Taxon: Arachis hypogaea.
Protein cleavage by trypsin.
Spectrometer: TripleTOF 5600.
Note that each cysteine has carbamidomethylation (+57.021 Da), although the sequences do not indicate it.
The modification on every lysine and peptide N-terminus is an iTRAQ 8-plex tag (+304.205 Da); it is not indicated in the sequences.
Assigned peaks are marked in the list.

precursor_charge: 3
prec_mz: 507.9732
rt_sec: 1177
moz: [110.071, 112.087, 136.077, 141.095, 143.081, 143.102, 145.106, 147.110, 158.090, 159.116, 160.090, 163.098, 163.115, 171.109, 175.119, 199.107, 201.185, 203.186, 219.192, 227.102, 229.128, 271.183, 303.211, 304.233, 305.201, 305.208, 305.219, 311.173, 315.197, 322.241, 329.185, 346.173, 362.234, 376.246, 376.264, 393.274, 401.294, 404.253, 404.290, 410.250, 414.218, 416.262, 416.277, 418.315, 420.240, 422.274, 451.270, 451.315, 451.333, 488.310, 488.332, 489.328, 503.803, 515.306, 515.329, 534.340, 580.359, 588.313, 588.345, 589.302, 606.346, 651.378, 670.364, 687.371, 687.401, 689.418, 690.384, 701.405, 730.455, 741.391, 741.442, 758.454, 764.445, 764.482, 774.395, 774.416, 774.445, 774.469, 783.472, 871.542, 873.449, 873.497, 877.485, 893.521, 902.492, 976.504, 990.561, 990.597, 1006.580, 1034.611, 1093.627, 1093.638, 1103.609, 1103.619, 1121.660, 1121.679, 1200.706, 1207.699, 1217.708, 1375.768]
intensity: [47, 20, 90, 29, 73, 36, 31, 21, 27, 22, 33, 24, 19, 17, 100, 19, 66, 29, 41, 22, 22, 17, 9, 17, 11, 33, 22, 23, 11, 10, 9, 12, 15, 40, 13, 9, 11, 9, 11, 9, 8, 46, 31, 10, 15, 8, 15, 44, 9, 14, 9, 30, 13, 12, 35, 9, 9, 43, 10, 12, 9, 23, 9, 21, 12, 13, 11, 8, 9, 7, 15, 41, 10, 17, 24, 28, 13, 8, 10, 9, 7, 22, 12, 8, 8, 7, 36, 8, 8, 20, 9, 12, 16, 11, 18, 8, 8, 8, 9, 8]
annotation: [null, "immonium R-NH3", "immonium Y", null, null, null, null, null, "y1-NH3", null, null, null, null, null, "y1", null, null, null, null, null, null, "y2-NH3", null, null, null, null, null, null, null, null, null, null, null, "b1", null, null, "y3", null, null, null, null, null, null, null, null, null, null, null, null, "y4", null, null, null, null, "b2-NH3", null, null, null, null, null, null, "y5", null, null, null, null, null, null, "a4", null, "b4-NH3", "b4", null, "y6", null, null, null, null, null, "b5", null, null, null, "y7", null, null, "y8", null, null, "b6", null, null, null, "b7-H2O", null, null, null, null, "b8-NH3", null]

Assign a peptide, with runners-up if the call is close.
ARPELYSILR (99%)